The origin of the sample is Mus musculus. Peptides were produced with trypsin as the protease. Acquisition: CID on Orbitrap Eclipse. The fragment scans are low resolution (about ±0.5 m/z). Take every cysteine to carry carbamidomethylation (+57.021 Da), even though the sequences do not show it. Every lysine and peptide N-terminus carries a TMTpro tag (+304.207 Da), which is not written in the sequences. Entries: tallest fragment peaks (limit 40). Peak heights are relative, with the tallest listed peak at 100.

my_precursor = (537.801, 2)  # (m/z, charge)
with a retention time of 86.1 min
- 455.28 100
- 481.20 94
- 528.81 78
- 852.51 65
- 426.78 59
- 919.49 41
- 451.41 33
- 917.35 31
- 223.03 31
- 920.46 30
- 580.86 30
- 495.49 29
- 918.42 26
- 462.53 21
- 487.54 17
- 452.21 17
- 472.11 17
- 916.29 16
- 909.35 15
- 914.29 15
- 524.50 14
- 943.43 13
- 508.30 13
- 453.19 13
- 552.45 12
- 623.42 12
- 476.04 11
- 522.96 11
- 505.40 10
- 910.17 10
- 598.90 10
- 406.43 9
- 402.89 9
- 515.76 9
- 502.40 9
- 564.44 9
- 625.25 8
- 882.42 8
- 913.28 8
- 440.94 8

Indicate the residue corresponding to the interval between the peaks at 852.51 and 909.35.
The step is 56.84; glycine (G) has residue mass 57.02 and matches it.

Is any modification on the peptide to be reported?
No, none to report.

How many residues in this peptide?
A total of 7 residues.

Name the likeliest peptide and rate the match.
{"FFGPVGF": "90%"}

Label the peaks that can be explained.
223.03 [y2], 476.04 [y5], 528.81 [precursor-H2O 2+], 623.42 [y6], 852.51 [b5], 909.35 [b6], 910.17 [b6 iso1]

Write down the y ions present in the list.
y2, y5 and y6.

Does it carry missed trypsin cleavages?
None.